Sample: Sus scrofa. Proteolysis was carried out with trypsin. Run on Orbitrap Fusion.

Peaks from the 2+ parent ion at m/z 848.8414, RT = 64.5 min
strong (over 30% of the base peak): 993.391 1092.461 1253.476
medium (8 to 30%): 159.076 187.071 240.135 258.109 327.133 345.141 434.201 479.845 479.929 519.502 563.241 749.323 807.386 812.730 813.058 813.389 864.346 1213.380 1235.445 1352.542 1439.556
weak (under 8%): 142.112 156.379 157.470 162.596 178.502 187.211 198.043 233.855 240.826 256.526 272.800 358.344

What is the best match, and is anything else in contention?
GEASVC(+58.01)VEDWESGDR
Reliability: almost certain

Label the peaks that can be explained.
y10	1253.476
y8	993.391
y9	1092.461
y7	864.346
y6	749.323
y11	1352.542
b2	187.071
y5	563.241
y4	434.201
a2	159.076
b3	258.109
b4	345.141
b4-H2O	327.133